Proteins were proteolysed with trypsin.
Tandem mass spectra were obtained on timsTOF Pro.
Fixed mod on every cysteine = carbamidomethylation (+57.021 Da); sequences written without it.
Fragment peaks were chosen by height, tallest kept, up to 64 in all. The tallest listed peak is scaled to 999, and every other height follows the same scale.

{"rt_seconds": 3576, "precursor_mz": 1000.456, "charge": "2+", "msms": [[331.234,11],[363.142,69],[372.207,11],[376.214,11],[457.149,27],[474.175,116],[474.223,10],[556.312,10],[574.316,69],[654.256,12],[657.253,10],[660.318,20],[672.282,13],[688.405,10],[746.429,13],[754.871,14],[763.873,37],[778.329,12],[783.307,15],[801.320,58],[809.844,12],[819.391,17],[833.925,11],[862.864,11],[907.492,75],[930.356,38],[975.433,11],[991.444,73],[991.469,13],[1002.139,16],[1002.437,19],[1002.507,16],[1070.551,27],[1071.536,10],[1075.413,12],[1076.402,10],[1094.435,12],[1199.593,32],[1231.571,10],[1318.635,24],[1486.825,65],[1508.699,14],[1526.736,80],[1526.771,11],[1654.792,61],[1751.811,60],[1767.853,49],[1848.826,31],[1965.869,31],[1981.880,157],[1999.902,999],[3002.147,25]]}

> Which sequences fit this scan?
* ACNQPTEEYYGIENLAK | near certain, 99%

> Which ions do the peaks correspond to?
* 1999.902 = p
* 474.175 = b4
* 1526.736 = y13
* 907.492 = y8
* 991.444 = p-H2O^2+
* 574.316 = y5
* 1654.792 = y14
* 1751.811 = y15-NH3
* 801.320 = b7
* 930.356 = b8
* 763.873 = y13^2+
* 1199.593 = y10
* 457.149 = b4-NH3
* 1070.551 = y9
* 819.391 = y14-NH3^2+
* 783.307 = b7-H2O
* 754.871 = y13-H2O^2+
* 672.282 = b6
* 1075.413 = b9-H2O
* 331.234 = y3
* 1076.402 = b9-NH3
* 556.312 = y5-H2O